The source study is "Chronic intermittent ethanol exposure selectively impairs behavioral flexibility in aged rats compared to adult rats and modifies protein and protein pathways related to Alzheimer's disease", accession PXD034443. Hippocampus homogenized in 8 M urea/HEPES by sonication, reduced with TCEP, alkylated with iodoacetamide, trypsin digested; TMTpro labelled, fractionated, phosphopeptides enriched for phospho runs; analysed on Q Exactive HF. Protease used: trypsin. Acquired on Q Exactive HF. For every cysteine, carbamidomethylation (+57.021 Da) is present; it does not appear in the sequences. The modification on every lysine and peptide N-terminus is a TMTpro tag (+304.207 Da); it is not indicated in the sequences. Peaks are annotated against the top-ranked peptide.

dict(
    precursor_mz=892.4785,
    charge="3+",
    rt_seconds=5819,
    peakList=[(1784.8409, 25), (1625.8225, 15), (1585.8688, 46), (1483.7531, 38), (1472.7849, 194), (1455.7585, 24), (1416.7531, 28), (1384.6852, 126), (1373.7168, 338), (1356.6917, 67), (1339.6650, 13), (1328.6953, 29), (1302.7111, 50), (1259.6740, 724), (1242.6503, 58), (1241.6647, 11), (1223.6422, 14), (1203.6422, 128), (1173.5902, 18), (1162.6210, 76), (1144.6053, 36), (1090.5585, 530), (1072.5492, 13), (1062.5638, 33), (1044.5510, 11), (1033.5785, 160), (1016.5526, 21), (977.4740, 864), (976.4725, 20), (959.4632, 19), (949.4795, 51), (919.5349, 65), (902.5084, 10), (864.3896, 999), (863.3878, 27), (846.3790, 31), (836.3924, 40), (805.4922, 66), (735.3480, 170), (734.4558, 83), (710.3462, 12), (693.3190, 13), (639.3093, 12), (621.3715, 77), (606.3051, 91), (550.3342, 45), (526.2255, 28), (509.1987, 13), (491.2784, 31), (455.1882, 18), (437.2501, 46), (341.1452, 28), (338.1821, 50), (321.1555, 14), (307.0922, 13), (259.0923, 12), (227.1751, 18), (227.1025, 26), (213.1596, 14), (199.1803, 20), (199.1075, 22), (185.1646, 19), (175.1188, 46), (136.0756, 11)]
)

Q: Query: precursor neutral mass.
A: 2674.414 Da = 3 × (m/z − 1.00728).

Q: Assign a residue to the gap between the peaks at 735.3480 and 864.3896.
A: Gap: 129.0416 | Match: glutamate (E) | Residue mass: 129.0426

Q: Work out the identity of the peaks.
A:
  175.12 y_1
  338.18 y_2
  437.25 y_3
  550.33 y_4
  621.37 y_5
  734.46 y_6
  805.49 y_7
  919.53 y_8
  1033.58 y_9
  1162.62 y_10
  1259.67 y_11
  1373.72 y_12
  1472.78 y_13
  1585.87 y_14
  491.28 b_2
  606.31 b_3
  735.35 b_4
  864.39 b_5
  977.47 b_6
  1090.56 b_7
  1203.64 b_8
  1302.71 b_9
  1416.75 b_10
  321.16 y_2-NH3
  902.51 y_8-NH3
  1016.55 y_9-NH3
  1144.61 y_10-H2O
  1241.66 y_11-H2O
  1242.65 y_11-NH3
  1356.69 y_12-NH3
  1455.76 y_13-NH3
  846.38 b_5-H2O
  959.46 b_6-H2O
  1072.55 b_7-H2O
  1625.82 b_12-NH3
  836.39 a_5
  949.48 a_6
  1062.56 a_7
  185.16 internal-IV-CO
  199.11 internal-PE-CO
  199.18 internal-LL-CO
  213.16 internal-IV
  227.10 internal-PE
  227.18 internal-LL
  259.09 internal-EE
  341.15 internal-NPE
  455.19 internal-NPEN
  526.23 internal-PENNA
  639.31 internal-PENNAL
  136.08 imm(Y)

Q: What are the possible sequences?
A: GEDEELLIVNPENNALALVYR (very high, 99%)

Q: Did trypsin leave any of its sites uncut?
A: Zero missed sites.

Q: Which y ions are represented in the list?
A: y1, y2, y3, y4, y5, y6, y7, y8, y9, y10, y11, y12, y13 and y14.

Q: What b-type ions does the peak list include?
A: b2, b3, b4, b5, b6, b7, b8, b9 and b10.